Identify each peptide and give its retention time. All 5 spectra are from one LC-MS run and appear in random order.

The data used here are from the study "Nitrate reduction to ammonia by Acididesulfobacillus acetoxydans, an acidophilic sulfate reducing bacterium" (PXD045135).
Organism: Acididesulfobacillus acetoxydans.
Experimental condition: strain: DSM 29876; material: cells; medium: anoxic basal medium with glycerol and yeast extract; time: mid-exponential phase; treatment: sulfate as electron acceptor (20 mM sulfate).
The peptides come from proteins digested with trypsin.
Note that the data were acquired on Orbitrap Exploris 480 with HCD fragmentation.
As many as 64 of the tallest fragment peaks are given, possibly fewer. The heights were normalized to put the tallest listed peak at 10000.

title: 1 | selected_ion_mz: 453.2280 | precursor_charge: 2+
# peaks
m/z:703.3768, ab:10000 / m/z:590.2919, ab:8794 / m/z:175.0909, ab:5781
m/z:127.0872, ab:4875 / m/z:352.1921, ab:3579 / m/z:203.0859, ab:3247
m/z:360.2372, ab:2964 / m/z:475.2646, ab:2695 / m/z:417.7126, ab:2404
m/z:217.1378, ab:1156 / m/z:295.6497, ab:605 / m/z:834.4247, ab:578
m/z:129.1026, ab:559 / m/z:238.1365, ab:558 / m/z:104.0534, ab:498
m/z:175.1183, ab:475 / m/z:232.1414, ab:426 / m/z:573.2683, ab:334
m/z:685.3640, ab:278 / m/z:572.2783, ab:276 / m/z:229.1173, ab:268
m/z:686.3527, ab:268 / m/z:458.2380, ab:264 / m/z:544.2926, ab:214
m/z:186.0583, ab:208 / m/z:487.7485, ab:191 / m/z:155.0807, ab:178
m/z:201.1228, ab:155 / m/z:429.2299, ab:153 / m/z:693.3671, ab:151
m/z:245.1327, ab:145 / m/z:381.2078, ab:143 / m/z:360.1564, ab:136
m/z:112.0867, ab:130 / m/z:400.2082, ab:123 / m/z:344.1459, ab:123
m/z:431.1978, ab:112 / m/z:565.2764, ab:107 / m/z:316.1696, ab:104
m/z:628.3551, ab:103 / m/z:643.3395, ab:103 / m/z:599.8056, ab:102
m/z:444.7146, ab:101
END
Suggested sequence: AMIDDKGR
Confidence: strong, 90%
Matched peaks:
175.1183 → y1+ +R
232.1414 → y2+ +G
360.2372 → y3+ +K
475.2646 → y4+ +D
238.1365 → y4++
590.2919 → y5+ +D
295.6497 → y5++
703.3768 → y6+ +I
352.1921 → y6++
834.4247 → y7+ +M
417.7126 → y7++
203.0859 → b2+ +AM
316.1696 → b3+ +I
431.1978 → b4+ +D
458.2380 → y4-NH3+
572.2783 → y5-H2O+
573.2683 → y5-NH3+
685.3640 → y6-H2O+
686.3527 → y6-NH3+
175.0909 → a2+
444.7146 → precursor-NH3++
201.1228 → int. ID-CO
217.1378 → int. MI-CO
229.1173 → int. ID
245.1327 → int. MI
344.1459 → int. IDD
104.0534 → imm M
112.0867 → imm R-NH3
RT: 5.7 min

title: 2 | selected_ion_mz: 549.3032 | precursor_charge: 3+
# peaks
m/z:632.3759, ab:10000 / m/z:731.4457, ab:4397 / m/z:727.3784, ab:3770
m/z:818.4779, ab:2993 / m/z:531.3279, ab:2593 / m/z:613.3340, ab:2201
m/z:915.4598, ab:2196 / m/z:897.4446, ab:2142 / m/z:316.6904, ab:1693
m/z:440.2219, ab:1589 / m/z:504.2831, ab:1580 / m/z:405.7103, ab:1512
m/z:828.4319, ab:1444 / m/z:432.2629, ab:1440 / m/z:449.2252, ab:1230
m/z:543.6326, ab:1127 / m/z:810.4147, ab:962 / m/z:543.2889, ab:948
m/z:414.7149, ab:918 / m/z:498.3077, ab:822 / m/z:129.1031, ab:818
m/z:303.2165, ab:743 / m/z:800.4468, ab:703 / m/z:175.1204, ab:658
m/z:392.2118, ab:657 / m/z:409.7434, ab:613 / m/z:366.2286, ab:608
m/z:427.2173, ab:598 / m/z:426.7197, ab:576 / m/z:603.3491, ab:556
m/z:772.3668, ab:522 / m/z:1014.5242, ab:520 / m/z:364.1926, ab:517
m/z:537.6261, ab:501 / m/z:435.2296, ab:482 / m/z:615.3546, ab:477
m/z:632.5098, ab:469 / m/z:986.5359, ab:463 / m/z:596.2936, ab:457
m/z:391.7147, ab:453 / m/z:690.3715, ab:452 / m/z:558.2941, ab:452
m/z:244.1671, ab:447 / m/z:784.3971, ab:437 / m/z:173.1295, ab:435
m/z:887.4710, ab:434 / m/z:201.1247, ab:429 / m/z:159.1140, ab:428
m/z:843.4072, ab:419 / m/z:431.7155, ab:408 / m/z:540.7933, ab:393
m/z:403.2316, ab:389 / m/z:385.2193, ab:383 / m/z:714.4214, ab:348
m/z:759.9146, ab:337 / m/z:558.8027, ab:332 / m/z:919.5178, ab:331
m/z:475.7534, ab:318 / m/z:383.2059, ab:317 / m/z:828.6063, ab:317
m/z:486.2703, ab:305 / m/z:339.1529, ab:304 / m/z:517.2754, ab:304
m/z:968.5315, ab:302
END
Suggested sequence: VREIDNTSVTVERK
Confidence: very strong, 98%
Matched peaks:
303.2165 → y2+ +RK
432.2629 → y3+ +E
531.3279 → y4+ +V
632.3759 → y5+ +T
316.6904 → y5++
731.4457 → y6+ +V
366.2286 → y6++
818.4779 → y7+ +S
409.7434 → y7++
919.5178 → y8+ +T
385.2193 → b3+ +VRE
498.3077 → b4+ +I
613.3340 → b5+ +D
727.3784 → b6+ +N
364.1926 → b6++
828.4319 → b7+ +T
414.7149 → b7++
915.4598 → b8+ +S
1014.5242 → b9+ +V
558.2941 → b10++ +T
129.1031 → y1-H2O+
615.3546 → y5-NH3+
714.4214 → y6-NH3+
810.4147 → b7-H2O+
405.7103 → b7-H2O++
897.4446 → b8-H2O+
449.2252 → b8-H2O++
986.5359 → a9+
543.6326 → precursor-NH3+++
173.1295 → int. VT-CO
201.1247 → int. VT
486.2703 → int. TVER
RT: 9.0 min

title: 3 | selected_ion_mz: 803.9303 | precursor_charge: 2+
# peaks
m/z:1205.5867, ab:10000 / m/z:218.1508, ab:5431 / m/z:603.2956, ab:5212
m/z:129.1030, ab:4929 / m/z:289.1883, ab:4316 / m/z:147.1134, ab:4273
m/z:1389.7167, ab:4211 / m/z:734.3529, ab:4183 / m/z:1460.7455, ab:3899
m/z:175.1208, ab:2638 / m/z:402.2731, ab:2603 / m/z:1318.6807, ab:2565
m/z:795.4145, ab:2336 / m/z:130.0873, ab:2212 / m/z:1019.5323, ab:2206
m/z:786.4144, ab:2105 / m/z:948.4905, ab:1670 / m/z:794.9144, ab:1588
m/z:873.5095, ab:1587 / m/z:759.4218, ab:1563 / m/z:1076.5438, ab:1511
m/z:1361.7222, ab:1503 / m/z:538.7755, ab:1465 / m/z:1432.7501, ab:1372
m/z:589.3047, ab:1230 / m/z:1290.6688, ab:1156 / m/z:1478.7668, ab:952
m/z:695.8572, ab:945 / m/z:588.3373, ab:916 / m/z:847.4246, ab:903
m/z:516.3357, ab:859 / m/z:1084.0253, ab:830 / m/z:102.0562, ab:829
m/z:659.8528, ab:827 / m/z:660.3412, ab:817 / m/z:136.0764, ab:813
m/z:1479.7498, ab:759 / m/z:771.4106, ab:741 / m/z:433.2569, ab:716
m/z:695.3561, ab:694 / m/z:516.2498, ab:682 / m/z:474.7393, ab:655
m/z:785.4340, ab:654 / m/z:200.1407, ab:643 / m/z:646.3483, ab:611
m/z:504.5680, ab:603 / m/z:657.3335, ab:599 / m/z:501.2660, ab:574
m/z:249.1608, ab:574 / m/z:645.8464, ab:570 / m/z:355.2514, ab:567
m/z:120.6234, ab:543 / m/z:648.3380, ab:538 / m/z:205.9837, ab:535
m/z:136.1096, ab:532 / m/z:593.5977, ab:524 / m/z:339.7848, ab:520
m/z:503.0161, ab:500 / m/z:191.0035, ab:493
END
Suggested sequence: YLREGDLTAGEIAAK
Confidence: very strong, 99%
Matched peaks:
147.1134 → y1+ +K
218.1508 → y2+ +A
289.1883 → y3+ +A
402.2731 → y4+ +I
588.3373 → y6+ +GE
873.5095 → y9+ +LTA
433.2569 → b3+ +YLR
734.3529 → b6+ +EGD
948.4905 → b8+ +LT
1076.5438 → b10+ +AG
538.7755 → b10++
1205.5867 → b11+ +E
603.2956 → b11++
1318.6807 → b12+ +I
1389.7167 → b13+ +A
695.3561 → b13++
1460.7455 → b14+ +A
129.1030 → y1-H2O+
130.0873 → y1-NH3+
200.1407 → y2-H2O+
249.1608 → a2+
1290.6688 → a12+
1432.7501 → a14+
795.4145 → precursor-NH3++
102.0562 → imm E
136.0764 → imm Y
695.8572 → b13++ isotope
RT: 18.5 min

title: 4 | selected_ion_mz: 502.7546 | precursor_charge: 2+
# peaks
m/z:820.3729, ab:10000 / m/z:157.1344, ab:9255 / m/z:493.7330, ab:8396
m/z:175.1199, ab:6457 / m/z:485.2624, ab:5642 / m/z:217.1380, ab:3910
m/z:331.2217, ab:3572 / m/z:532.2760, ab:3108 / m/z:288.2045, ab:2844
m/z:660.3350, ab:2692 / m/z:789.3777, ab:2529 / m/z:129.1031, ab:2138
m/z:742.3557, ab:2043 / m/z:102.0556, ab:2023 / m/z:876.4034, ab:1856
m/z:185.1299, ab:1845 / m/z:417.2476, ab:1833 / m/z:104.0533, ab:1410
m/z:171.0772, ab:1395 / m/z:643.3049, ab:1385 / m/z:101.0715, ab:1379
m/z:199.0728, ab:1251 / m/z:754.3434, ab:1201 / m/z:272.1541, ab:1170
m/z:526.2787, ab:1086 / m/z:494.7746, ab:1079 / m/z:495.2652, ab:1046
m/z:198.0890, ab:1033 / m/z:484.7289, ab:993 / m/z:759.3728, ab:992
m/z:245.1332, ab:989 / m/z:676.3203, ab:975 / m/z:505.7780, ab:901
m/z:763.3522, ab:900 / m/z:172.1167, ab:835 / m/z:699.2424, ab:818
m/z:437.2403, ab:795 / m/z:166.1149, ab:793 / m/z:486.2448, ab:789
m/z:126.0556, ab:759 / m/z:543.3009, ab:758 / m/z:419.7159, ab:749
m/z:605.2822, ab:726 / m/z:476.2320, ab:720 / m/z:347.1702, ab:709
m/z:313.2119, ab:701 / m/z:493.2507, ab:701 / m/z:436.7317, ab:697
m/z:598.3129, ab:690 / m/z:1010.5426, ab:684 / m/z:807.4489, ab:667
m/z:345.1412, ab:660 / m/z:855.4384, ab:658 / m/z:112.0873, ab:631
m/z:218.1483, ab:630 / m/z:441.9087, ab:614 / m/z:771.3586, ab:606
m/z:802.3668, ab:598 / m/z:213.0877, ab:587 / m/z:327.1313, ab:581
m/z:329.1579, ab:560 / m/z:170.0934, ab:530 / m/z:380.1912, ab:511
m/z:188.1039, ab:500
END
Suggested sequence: AIGSAEEEAK
Confidence: strong, 95%
Matched peaks:
218.1483 → y2+ +AK
605.2822 → y5+ +EEE
676.3203 → y6+ +A
763.3522 → y7+ +S
820.3729 → y8+ +G
185.1299 → b2+ +AI
129.1031 → y1-H2O+
802.3668 → y8-H2O+
157.1344 → a2+
345.1412 → int. GSAE
102.0556 → imm E
RT: 6.4 min

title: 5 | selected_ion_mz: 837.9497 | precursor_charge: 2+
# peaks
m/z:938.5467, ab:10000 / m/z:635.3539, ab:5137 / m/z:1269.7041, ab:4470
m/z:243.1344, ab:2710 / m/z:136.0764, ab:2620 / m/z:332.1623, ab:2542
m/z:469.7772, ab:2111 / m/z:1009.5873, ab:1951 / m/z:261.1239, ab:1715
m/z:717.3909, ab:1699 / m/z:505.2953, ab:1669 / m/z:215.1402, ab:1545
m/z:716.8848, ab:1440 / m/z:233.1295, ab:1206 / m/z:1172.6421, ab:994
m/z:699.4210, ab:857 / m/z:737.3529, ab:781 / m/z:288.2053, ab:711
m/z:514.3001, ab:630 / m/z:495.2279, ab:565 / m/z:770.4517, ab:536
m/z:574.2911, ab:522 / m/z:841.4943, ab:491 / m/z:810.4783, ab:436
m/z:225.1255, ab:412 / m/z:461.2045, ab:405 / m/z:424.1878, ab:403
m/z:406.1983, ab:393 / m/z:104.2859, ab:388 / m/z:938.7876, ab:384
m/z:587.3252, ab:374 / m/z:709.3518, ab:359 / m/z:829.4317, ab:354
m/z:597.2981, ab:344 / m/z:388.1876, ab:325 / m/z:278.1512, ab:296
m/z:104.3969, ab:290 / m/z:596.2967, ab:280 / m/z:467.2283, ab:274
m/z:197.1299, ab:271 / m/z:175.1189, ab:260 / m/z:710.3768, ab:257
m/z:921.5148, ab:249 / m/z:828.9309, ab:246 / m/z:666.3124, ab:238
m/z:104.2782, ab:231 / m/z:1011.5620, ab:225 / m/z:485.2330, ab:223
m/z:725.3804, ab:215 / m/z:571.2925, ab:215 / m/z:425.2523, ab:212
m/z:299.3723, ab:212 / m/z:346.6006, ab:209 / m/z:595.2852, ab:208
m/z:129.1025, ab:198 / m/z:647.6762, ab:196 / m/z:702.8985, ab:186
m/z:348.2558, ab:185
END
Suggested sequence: ELYPYAPAAGKPELR
Confidence: very strong, 99%
Matched peaks:
175.1189 → y1+ +R
288.2053 → y2+ +L
514.3001 → y4+ +PE
699.4210 → y6+ +GK
770.4517 → y7+ +A
841.4943 → y8+ +A
938.5467 → y9+ +P
469.7772 → y9++
1009.5873 → y10+ +A
505.2953 → y10++
1172.6421 → y11+ +Y
1269.7041 → y12+ +P
635.3539 → y12++
716.8848 → y13++ +Y
243.1344 → b2+ +EL
406.1983 → b3+ +Y
666.3124 → b5+ +PY
737.3529 → b6+ +A
921.5148 → y9-NH3+
225.1255 → b2-H2O+
388.1876 → b3-H2O+
215.1402 → a2+
829.4317 → precursor-NH3++
233.1295 → int. YP-CO
261.1239 → int. YP
332.1623 → int. PYA
424.1878 → int. YPY
425.2523 → int. PAAGK
495.2279 → int. YPYA
571.2925 → int. PYAPAA
136.0764 → imm Y
717.3909 → y13++ isotope
RT: 20.8 min